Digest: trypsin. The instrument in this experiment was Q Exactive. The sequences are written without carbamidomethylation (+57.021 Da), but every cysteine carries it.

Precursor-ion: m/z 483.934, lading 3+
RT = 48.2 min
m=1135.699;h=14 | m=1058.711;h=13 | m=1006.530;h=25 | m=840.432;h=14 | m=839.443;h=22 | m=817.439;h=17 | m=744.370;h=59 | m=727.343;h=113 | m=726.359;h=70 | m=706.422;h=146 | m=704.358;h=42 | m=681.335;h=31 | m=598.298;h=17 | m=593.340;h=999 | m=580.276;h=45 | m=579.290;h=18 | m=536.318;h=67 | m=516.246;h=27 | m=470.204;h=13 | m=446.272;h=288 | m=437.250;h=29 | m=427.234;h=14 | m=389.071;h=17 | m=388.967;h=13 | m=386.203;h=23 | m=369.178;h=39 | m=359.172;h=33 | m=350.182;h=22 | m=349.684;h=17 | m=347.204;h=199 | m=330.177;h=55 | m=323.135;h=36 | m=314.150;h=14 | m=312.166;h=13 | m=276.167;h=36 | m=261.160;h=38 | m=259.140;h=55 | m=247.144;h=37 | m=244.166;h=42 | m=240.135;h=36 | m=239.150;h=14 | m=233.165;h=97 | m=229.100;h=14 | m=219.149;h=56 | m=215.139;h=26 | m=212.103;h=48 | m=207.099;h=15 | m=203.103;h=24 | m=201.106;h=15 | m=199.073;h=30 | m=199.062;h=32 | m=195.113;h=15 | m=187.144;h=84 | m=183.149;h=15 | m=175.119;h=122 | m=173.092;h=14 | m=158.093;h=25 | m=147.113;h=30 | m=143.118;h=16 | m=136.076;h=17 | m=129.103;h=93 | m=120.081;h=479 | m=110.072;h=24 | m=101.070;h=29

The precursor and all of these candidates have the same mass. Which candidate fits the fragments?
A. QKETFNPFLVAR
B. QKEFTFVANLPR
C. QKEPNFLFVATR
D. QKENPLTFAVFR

Chosen: C (QKEPNFLFVATR). Number of matched b and y ions: 2 for A, 2 for B, 8 for C and 2 for D.

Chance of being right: 99%
Fragment annotation: 175.119 [y(1)], 276.167 [y(2)], 347.204 [y(3)], 446.272 [y(4)], 593.340 [y(5)], 706.422 [y(6)], 386.203 [b(3)], 744.370 [b(6)], 158.093 [y(1)-NH3], 259.140 [y(2)-NH3], 330.177 [y(3)-NH3], 239.150 [b(2)-H2O], 240.135 [b(2)-NH3], 120.081 [b(2)-H2O²⁺], 369.178 [b(3)-NH3], 579.290 [b(5)-H2O], 580.276 [b(5)-NH3], 726.359 [b(6)-H2O], 727.343 [b(6)-NH3], 839.443 [b(7)-H2O], 840.432 [b(7)-NH3], 101.070 [a(1)], 173.092 [internal-AT], 212.103 [internal-PN], 219.149 [internal-FV-CO], 233.165 [internal-FL-CO], 247.144 [internal-FV], 261.160 [internal-FL], 359.172 [internal-PNF]